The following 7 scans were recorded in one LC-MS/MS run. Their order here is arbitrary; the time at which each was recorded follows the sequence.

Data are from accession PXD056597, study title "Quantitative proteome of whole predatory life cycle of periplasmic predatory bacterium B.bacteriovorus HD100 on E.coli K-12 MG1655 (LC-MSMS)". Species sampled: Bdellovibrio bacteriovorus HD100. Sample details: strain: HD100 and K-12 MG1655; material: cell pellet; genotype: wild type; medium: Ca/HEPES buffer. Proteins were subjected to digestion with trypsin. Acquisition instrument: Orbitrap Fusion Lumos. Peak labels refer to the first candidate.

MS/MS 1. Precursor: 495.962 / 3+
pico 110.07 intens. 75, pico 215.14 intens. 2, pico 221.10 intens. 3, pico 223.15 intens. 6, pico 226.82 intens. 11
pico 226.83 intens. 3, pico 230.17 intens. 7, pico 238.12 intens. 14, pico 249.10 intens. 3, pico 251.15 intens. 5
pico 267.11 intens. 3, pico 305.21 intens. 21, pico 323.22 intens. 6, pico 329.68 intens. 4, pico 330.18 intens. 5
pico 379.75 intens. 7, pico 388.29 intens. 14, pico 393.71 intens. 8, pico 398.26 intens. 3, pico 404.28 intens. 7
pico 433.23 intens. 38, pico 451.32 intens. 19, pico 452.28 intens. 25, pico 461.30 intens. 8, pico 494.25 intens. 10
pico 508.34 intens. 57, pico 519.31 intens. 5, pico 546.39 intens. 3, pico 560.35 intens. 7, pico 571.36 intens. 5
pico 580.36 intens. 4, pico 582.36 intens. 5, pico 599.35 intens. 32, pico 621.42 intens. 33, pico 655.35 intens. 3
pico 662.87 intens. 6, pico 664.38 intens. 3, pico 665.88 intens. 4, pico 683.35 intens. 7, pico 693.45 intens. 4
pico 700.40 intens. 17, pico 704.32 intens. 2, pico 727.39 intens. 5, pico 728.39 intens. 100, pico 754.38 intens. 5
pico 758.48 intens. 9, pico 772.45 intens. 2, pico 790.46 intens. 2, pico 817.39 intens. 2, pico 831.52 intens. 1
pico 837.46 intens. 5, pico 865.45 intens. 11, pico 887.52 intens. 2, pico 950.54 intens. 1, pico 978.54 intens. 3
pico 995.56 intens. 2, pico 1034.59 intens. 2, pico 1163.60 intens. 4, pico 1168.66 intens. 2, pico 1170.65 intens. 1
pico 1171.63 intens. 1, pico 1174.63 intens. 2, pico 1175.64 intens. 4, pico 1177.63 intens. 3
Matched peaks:
508.34  y2
621.42  y3
758.48  y4
379.75  y4^2
887.52  y5
1034.59  y6
452.28  b1
599.35  b2
728.39  b3
865.45  b4
433.23  b4^2
978.54  b5
571.36  a2
700.40  a3
837.46  a4
950.54  a5
223.15  internal HL-CO
249.10  internal EH-H2O
251.15  internal HL
267.11  internal EH
546.39  internal LK(+304.21)
110.07  immonium H
305.21  cleaved tag
Suggested sequence: (+304.21)-FFEHLK(+304.21)G
Match probability: 0.99
Recorded at 68.7 min

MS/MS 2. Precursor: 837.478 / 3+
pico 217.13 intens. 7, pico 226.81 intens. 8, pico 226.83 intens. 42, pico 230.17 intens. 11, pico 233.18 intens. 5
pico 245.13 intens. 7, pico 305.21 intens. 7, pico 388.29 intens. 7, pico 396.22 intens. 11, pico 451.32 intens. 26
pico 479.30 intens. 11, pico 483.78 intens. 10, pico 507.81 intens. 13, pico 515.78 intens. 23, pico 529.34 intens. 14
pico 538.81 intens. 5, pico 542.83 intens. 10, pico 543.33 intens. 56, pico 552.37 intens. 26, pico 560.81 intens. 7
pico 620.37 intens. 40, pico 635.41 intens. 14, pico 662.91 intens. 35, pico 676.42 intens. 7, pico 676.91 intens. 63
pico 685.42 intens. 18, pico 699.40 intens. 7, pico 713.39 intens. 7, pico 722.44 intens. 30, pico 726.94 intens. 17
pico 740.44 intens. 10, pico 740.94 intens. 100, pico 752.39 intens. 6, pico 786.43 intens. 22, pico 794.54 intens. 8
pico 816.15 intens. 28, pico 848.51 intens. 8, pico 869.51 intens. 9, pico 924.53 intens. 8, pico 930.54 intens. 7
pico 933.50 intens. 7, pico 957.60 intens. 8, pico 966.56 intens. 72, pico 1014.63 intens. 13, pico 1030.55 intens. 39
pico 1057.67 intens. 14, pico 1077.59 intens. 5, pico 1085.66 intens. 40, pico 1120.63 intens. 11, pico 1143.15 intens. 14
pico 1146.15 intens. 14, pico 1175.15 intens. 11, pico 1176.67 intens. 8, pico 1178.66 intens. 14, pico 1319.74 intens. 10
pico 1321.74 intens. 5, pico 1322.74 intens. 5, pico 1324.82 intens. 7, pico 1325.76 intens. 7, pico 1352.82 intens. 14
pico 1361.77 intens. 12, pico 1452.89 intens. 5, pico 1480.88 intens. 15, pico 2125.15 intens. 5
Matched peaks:
451.32  y1
552.37  y2
699.40  y3
786.43  y4
933.50  y5
1030.55  y6
515.78  y6^2
713.39  y10^2
794.54  b2
957.60  b3
479.30  b3^2
1014.63  b4
507.81  b4^2
1085.66  b5
543.33  b5^2
620.37  b7^2
1352.82  b8
676.91  b8^2
1480.88  b9
740.94  b9^2
635.41  y3-CH4SO
722.44  y4-CH4SO
869.51  y5-CH4SO
966.56  y6-CH4SO
483.78  y6-CH4SO^2
1361.77  y10-CH4SO
1057.67  a5
1324.82  a8
1452.89  a9
816.15  precursor-CH4SO^3
217.13  internal PF-CO
245.13  internal PF
396.22  internal PGLQ
305.21  cleaved tag
Suggested sequence: (+304.21)-GK(+304.21)YGAPGLQPFSM(+15.99)TK(+304.21)
Match probability: 0.99
Recorded at 64.5 min

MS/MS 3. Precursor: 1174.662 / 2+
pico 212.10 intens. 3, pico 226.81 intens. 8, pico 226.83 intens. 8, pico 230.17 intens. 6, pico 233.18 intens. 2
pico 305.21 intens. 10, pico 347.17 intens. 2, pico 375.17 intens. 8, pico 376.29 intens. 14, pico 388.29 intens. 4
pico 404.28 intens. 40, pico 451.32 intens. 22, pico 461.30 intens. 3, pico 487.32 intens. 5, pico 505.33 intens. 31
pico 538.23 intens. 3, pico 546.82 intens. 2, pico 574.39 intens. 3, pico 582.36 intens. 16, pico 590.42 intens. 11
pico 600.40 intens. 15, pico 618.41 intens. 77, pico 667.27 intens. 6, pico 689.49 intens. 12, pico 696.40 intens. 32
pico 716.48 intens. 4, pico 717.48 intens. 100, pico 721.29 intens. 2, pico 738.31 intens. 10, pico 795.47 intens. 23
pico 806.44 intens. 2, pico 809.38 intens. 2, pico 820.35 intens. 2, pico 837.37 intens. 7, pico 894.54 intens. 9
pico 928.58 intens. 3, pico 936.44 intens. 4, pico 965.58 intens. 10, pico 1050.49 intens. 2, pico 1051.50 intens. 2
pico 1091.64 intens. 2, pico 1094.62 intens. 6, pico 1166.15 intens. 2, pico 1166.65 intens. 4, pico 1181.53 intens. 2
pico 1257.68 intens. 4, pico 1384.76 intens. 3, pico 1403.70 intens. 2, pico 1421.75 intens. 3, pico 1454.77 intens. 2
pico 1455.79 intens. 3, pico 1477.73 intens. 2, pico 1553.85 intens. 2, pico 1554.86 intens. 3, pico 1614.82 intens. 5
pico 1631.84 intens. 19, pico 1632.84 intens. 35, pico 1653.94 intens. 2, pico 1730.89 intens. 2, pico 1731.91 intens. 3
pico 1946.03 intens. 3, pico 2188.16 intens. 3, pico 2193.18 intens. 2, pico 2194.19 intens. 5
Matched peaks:
451.32  y1
582.36  y2
696.40  y3
795.47  y4
894.54  y5
965.58  y6
1094.62  y7
1257.68  y8
1631.84  y11
404.28  b1
505.33  b2
618.41  b3
717.48  b4
928.58  b6
1091.64  b7
1454.77  b10
1553.85  b11
1614.82  y11-NH3
487.32  b2-H2O
600.40  b3-H2O
376.29  a1
590.42  a3
689.49  a4
1166.15  precursor-NH3^2
212.10  internal PN
375.17  internal PNY
538.23  internal PNYY
667.27  internal PNYYE
738.31  internal PNYYEA
305.21  cleaved tag
1166.65  precursor-NH3^2 13C
1455.79  b10 13C
1554.86  b11 13C
1632.84  y11 13C
Suggested sequence: (+304.21)-VTLVPNYYEAVVNMK(+304.21)
Match probability: 0.99
Recorded at 87.3 min

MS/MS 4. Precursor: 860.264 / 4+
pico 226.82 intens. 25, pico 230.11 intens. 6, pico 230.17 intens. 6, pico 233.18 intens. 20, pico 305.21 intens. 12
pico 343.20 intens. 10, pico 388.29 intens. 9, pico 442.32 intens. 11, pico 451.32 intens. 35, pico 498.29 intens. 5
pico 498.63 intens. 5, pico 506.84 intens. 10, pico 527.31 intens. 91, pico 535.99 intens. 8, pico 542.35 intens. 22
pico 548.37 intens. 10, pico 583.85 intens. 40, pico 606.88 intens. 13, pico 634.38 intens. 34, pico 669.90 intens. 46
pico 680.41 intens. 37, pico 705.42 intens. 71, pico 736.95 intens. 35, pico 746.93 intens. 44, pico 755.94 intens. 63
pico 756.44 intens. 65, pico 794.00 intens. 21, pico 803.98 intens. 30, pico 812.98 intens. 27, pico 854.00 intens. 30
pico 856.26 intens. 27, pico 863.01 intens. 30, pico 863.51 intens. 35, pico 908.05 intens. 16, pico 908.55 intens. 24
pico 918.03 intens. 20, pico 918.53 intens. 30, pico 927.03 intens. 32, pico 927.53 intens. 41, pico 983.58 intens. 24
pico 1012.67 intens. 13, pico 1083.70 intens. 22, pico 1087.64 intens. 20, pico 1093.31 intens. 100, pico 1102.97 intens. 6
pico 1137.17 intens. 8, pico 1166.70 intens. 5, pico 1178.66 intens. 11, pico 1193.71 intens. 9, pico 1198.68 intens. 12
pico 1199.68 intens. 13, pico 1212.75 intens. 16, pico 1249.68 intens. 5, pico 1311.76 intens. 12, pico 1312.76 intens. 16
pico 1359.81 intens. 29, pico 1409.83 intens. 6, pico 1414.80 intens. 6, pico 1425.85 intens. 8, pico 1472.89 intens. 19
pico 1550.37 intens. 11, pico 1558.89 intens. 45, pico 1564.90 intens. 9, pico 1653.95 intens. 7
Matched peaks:
451.32  y1
442.32  y2^2
1012.67  y3
506.84  y3^2
1083.70  y4
542.35  y4^2
1212.75  y5
606.88  y5^2
1359.81  y6
680.41  y6^2
1472.89  y7
736.95  y7^2
908.05  y10^2
527.31  b4^2
1166.70  b5
583.85  b5^2
634.38  b6^2
669.90  b7^2
1409.83  b8
705.42  b8^2
755.94  b9^2
863.01  b11^2
927.03  b12^2
983.58  b13^2
746.93  b9-H2O^2
854.00  b11-H2O^2
918.03  b12-H2O^2
918.53  b12-NH3^2
230.11  internal TQ
343.20  internal LTQ
305.21  cleaved tag
756.44  b9^2 13C
863.51  b11^2 13C
908.55  y10^2 13C
927.53  b12^2 13C
Suggested sequence: (+304.21)-SK(+304.21)NDITAATLTQIIFEAEK(+304.21)K(+304.21)
Match probability: 0.99
Recorded at 88.4 min

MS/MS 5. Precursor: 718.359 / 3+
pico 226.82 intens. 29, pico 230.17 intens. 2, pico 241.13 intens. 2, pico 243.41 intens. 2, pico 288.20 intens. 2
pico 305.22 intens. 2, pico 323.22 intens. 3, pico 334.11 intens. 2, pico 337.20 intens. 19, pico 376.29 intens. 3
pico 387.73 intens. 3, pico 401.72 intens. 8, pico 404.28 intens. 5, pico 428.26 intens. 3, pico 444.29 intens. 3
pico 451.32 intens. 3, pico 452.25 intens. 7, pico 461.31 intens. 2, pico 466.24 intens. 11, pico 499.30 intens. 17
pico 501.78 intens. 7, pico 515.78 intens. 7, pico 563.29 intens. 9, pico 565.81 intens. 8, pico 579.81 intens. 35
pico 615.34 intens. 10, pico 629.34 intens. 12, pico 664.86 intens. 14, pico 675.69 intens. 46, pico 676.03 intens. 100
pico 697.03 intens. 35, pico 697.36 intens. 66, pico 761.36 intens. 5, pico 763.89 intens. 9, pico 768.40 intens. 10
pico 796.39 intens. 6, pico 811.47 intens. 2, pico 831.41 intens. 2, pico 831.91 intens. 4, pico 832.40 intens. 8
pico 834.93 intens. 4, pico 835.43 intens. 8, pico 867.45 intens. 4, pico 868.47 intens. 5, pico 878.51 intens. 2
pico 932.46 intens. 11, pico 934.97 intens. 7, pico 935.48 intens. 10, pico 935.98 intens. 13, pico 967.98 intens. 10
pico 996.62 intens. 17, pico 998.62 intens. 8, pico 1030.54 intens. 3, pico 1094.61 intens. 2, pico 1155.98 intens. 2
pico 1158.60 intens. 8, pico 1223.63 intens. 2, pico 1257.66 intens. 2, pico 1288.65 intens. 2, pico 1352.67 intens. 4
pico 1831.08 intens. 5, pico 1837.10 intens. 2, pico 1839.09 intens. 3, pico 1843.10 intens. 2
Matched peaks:
563.29  y5
337.20  b3^2
401.72  b4^2
466.24  b5^2
1030.54  b6
515.78  b6^2
1158.60  b7
579.81  b7^2
1257.66  b8
629.34  b8^2
664.86  b9^2
831.41  b12^2
428.26  y4-CH4SO
499.30  y5-CH4SO
761.36  y7-CH4SO
832.40  y8-CH4SO
697.03  precursor-CH4SO^3
305.22  cleaved tag
697.36  precursor-CH4SO^3 13C
Suggested sequence: (+304.21)-RPDEEVQVAM(+15.99)DAAVM(+15.99)R
Match probability: 0.99
Recorded at 48.5 min

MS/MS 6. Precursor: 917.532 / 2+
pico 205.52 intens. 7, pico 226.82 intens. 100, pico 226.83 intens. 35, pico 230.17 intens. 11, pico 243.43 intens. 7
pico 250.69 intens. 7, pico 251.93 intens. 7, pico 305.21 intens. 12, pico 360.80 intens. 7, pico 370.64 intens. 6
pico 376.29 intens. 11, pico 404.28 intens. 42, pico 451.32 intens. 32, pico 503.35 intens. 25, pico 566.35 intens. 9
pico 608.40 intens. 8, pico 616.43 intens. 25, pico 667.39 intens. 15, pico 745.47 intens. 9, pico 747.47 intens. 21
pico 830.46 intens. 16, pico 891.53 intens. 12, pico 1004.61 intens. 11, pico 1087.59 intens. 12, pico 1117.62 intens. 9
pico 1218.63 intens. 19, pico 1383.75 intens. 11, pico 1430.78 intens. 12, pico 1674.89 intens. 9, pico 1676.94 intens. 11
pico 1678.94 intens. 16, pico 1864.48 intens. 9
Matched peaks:
451.32  y1
566.35  y2
667.39  y3
830.46  y4
1087.59  y7
1218.63  y8
1430.78  y10
404.28  b1
503.35  b2
616.43  b3
747.47  b4
891.53  b6
1004.61  b7
1383.75  b10
376.29  a1
305.21  cleaved tag
Suggested sequence: (+304.21)-VVLMSGIYTDK(+304.21)
Match probability: 0.99
Recorded at 80.3 min

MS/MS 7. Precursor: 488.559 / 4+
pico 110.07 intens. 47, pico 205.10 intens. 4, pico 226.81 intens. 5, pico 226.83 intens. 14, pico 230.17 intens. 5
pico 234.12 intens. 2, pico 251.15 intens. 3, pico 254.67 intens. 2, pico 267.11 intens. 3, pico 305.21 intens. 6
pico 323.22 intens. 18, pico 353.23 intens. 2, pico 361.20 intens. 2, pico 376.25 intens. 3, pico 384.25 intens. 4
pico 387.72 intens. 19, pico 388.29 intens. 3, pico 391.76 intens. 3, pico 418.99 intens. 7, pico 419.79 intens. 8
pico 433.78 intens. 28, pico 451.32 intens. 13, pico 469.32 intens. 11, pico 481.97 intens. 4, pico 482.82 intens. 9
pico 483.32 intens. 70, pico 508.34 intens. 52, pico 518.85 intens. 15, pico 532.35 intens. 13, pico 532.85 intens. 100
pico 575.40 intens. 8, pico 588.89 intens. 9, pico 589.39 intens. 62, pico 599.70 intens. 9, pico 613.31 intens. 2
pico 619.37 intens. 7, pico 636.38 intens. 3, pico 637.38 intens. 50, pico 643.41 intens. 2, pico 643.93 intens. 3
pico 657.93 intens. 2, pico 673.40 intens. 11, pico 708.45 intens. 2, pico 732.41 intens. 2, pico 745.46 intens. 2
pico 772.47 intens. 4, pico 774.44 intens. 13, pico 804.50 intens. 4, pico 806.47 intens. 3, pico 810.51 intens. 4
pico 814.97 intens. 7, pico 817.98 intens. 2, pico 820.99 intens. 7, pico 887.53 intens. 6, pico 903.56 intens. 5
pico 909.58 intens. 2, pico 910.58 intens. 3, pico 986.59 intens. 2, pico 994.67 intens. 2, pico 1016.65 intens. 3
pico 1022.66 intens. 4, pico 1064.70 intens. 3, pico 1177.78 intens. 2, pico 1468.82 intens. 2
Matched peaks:
451.32  y1
637.38  y3
774.44  y4
387.72  y4^2
887.53  y5
1064.70  b4
532.85  b4^2
1177.78  b5
589.39  b5^2
657.93  b6^2
619.37  y3-H2O
251.15  internal LH
110.07  immonium H
305.21  cleaved tag
Suggested sequence: (+304.21)-VIDK(+304.21)LHADK(+304.21)
Match probability: 0.95
Recorded at 52.3 min